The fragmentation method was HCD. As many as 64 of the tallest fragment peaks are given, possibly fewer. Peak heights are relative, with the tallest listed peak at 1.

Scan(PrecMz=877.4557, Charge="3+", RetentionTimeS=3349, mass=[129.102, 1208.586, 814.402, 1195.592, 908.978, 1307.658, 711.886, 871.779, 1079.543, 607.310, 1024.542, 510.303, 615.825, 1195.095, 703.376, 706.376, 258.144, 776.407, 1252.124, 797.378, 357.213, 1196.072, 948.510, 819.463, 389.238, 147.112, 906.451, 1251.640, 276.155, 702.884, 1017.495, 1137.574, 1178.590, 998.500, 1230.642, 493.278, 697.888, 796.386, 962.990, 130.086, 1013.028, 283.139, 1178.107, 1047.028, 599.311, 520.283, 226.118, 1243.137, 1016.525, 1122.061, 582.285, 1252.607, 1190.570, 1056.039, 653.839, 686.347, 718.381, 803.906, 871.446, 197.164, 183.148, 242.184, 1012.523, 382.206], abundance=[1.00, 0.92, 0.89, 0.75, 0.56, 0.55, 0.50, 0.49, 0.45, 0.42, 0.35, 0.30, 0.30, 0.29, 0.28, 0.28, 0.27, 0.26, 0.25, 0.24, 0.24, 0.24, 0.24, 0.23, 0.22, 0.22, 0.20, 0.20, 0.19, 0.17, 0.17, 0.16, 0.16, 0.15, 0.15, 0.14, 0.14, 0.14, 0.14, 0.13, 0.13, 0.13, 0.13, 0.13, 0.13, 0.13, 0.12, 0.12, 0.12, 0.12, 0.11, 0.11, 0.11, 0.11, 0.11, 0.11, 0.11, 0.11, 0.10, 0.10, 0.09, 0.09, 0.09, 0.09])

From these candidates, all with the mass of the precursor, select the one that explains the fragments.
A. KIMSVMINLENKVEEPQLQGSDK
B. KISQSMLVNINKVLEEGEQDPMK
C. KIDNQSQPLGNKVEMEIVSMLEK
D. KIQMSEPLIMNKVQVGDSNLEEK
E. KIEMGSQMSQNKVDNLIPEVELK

(C)
The b and y ions that match come to 4 for A, 4 for B, 32 for C, 8 for D and 5 for E.

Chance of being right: 99%
Ion assignments: y1-H2O+ (129.10) | y1-NH3+ (130.09) | y1+ (147.11) | int QP (226.12) | b2+ (242.18) | y2-H2O+ (258.14) | y2+ (276.16) | b3+ (357.21) | int PLGN (382.21) | y3+ (389.24) | int PLGNK (510.30) | y4+ (520.28) | b5-NH3+ (582.29) | b5+ (599.31) | y5+ (607.31) | b12-NH3++ (653.84) | b6+ (686.35) | b13-H2O++ (702.88) | b13-NH3++ (703.38) | y6+ (706.38) | b13++ (711.89) | y12++ (718.38) | b14++ (776.41) | b7-H2O+ (796.39) | b7-NH3+ (797.38) | y14++ (803.91) | b7+ (814.40) | y7+ (819.46) | parent-H2O+++ (871.45) | parent-NH3+++ (871.78) | b16++ (906.45) | y16++ (908.98) | y8+ (948.51) | b17++ (962.99) | b18++ (1012.52) | b18++ iso1 (1013.03) | y18++ (1016.53) | b9+ (1024.54) | b19-H2O++ (1047.03) | b19++ (1056.04) | y9+ (1079.54) | y20++ (1137.57) | b21++ (1178.11) | b11-NH3+ (1178.59) | y10-H2O+ (1190.57) | y21++ (1195.10) | b11+ (1195.59) | y10+ (1208.59) | y22++ (1251.64) | y11+ (1307.66)